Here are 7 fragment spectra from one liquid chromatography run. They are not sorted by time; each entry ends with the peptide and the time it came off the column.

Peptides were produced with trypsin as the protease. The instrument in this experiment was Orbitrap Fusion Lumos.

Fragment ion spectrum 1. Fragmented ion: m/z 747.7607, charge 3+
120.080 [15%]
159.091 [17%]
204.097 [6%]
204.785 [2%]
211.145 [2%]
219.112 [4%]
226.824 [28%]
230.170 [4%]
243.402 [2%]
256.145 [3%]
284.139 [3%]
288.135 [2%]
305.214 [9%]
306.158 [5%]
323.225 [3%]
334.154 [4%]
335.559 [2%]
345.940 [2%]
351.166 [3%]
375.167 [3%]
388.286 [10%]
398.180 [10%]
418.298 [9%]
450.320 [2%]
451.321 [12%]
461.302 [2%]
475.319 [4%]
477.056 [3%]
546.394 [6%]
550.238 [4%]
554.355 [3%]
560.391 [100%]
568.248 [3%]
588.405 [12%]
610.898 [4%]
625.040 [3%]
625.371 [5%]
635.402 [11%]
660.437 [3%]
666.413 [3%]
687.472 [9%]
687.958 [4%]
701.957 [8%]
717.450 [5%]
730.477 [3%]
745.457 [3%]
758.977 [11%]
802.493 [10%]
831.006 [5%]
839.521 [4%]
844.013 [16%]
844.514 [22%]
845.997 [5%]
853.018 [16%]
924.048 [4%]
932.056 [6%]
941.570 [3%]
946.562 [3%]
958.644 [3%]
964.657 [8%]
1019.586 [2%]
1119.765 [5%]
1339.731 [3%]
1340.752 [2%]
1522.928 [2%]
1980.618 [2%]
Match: [TMTpro]-LGIVK[TMTpro]PWNSTWFAN
P(correct): 0.99
Next best: none found
Marked peaks: {"204.097": "y2", "351.166": "y3", "418.298": "b1", "475.319": "b2", "588.405": "b3", "687.472": "b4", "1119.765": "b5", "560.391": "b5++", "701.957": "b7++", "758.977": "b8++", "802.493": "b9++", "853.018": "b10++", "1019.586": "b12++", "844.013": "b10-H2O++", "219.112": "internal FA", "256.145": "internal PW-CO", "284.139": "internal PW", "288.135": "internal TW", "306.158": "internal WF-CO", "334.154": "internal WF", "375.167": "internal STW", "398.180": "internal PWN", "120.080": "imm(F)", "159.091": "imm(W)", "305.214": "cleaved tag", "844.514": "b10-H2O++ iso1"}
RT (min): 88.7

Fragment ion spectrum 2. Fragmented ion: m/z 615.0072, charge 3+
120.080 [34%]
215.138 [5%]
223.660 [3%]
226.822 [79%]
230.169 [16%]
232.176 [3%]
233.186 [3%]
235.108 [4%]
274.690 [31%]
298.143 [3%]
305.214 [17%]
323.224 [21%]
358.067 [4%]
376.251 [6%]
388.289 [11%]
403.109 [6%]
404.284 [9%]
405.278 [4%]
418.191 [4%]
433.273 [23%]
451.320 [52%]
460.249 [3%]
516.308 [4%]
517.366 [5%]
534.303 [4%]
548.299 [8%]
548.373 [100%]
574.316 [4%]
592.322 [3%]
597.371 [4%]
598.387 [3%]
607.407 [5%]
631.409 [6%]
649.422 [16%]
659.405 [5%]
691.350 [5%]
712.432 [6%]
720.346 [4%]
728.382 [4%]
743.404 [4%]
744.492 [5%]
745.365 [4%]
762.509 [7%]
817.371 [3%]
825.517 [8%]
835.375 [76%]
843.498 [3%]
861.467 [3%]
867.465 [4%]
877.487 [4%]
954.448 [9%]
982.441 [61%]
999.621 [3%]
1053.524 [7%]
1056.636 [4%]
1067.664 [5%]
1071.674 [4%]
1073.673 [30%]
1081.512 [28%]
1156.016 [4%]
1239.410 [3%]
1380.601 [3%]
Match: [TMTpro]-QN[Deamidated]GDDFVLTPK[TMTpro]
P(correct): 0.99
Next best: none found
Marked peaks: {"451.320": "y1", "548.373": "y2", "274.690": "y2++", "649.422": "y3", "762.509": "y4", "433.273": "b1", "548.299": "b2", "720.346": "b4", "835.375": "b5", "982.441": "b6", "1081.512": "b7", "631.409": "y3-H2O", "744.492": "y4-H2O", "817.371": "b5-H2O", "405.278": "a1", "954.448": "a6", "1053.524": "a7", "215.138": "internal LT", "403.109": "internal N[Deamidated]GDD", "120.080": "imm(F)", "305.214": "cleaved tag"}
RT (min): 67.6

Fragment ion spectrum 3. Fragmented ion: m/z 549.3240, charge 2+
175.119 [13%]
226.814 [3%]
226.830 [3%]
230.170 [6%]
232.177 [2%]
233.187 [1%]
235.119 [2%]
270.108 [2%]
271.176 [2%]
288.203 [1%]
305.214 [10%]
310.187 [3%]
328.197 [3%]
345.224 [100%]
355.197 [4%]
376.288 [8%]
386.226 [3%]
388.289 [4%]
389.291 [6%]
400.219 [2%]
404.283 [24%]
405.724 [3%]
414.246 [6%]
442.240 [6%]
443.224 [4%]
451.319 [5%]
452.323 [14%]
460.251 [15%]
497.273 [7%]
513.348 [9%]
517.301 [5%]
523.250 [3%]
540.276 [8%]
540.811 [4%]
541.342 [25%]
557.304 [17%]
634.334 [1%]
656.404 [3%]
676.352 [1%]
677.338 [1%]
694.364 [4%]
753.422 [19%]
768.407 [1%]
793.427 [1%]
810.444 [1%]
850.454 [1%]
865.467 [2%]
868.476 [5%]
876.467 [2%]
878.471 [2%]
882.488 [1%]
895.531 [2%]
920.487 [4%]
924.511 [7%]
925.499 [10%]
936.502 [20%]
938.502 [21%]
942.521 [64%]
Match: [TMTpro]-VHPN[Deamidated]GIR
P(correct): 0.99
Next best: none found
Marked peaks: {"175.119": "y1", "288.203": "y2", "345.224": "y3", "460.251": "y4", "557.304": "y5", "694.364": "y6", "404.283": "b1", "541.342": "b2", "753.422": "b4", "810.444": "b5", "405.724": "b5++", "271.176": "y2-NH3", "328.197": "y3-NH3", "442.240": "y4-H2O", "443.224": "y4-NH3", "540.276": "y5-NH3", "677.338": "y6-NH3", "376.288": "a1", "513.348": "a2", "540.811": "parent-NH3++", "235.119": "internal HP", "270.108": "internal PN[Deamidated]G", "305.214": "cleaved tag"}
RT (min): 33.2

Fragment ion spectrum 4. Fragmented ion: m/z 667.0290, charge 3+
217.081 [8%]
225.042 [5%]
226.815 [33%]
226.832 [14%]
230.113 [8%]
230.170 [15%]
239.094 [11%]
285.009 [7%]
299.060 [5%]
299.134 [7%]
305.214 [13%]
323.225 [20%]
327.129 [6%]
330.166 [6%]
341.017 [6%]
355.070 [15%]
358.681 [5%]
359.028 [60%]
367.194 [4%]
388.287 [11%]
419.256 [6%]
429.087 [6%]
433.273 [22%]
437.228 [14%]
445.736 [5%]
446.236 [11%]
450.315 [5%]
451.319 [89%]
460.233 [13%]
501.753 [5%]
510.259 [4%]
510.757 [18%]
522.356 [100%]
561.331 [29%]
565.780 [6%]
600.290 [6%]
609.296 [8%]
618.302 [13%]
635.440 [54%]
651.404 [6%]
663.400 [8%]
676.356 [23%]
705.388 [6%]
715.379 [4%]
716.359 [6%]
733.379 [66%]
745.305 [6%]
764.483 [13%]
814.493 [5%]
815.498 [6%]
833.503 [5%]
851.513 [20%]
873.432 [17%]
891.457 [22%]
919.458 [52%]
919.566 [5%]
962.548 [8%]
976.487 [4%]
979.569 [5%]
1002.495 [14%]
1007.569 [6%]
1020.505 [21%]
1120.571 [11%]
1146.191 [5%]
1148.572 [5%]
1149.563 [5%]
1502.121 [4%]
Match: [TMTpro]-QQN[Deamidated]GWTQSELAK[TMTpro]
P(correct): 0.99
Next best: none found
Marked peaks: {"451.319": "y1", "522.356": "y2", "635.440": "y3", "764.483": "y4", "851.513": "y5", "979.569": "y6", "433.273": "b1", "561.331": "b2", "676.356": "b3", "733.379": "b4", "919.458": "b5", "1020.505": "b6", "1148.572": "b7", "833.503": "y5-H2O", "962.548": "y6-NH3", "716.359": "b4-NH3", "1002.495": "b6-H2O", "705.388": "a4", "891.457": "a5", "1120.571": "a7", "217.081": "internal SE", "230.113": "internal TQ", "330.166": "internal SEL", "305.214": "cleaved tag"}
RT (min): 57.2

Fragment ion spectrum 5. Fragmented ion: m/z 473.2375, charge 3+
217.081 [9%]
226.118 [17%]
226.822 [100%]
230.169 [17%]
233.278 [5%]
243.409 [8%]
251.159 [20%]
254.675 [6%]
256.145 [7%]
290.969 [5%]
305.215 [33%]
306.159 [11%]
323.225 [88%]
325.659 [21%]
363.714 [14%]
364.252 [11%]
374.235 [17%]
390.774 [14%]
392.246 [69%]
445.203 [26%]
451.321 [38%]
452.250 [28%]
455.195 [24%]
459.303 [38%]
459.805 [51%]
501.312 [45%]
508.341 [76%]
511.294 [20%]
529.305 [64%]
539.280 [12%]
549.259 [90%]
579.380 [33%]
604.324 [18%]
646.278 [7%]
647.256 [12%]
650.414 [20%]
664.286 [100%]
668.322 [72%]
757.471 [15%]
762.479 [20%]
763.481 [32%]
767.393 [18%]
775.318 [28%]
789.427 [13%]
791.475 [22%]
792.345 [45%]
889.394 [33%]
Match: [TMTpro]-SHPQN[Deamidated]GWMR
P(correct): 0.99
Next best: none found
Marked peaks: {"306.159": "y2", "549.259": "y4", "664.286": "y5", "792.345": "y6", "889.394": "y7", "445.203": "y7++", "392.246": "b1", "529.305": "b2", "647.256": "y5-NH3", "775.318": "y6-NH3", "511.294": "b2-H2O", "364.252": "a1", "501.312": "a2", "305.215": "cleaved tag"}
RT (min): 38.3

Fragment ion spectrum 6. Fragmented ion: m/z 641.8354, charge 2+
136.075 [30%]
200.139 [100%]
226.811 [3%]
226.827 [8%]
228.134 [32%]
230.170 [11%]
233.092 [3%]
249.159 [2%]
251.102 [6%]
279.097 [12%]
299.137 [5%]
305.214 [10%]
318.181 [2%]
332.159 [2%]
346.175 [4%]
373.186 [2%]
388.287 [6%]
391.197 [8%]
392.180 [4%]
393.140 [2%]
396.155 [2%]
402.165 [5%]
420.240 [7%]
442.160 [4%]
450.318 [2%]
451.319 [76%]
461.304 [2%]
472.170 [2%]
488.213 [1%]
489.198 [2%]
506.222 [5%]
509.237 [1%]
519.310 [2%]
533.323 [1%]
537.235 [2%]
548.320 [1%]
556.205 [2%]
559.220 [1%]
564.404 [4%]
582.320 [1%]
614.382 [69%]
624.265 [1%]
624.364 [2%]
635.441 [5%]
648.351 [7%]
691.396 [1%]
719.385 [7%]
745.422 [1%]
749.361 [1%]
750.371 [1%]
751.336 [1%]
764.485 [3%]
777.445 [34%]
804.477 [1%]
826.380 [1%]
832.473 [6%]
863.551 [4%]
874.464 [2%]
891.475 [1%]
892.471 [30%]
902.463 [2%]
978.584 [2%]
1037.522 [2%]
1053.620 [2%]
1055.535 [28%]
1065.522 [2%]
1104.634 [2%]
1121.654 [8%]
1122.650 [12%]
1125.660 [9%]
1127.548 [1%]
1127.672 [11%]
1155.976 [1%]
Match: NIYDYYK[TMTpro]
P(correct): 0.98
Next best: none found
Marked peaks: {"451.319": "y1", "614.382": "y2", "777.445": "y3", "892.471": "y4", "1055.535": "y5", "228.134": "b2", "391.197": "b3", "506.222": "b4", "874.464": "y4-H2O", "1037.522": "y5-H2O", "373.186": "b3-H2O", "488.213": "b4-H2O", "489.198": "b4-NH3", "200.139": "a2", "251.102": "internal YD-CO", "279.097": "internal YD", "392.180": "internal IYD", "442.160": "internal YDY", "136.075": "imm(Y)", "305.214": "cleaved tag"}
RT (min): 55.1

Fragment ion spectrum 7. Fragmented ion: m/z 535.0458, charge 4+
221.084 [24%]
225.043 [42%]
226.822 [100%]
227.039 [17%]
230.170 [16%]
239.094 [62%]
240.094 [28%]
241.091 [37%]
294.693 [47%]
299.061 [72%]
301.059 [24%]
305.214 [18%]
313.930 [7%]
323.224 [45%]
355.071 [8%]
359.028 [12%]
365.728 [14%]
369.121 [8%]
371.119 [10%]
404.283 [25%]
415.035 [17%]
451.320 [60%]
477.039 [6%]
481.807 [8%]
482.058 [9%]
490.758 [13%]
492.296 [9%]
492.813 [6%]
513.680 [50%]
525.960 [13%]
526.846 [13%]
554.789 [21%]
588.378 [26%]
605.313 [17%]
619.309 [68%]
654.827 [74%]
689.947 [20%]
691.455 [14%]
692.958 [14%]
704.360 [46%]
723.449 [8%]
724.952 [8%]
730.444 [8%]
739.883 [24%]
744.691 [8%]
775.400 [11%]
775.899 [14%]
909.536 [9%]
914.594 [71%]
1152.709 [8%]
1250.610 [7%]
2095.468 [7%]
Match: [TMTpro]-ERGEGFQQ[Deamidated]AVAAHK[TMTpro]
P(correct): 0.95
Next best: none found
Marked peaks: {"451.320": "y1", "588.378": "y2", "294.693": "y2++", "365.728": "y4++", "490.758": "b6++", "554.789": "b7++", "619.309": "b8++", "654.827": "b9++", "704.360": "b10++", "739.883": "b11++", "775.400": "b12++", "305.214": "cleaved tag", "775.899": "b12++ iso1"}
RT (min): 45.4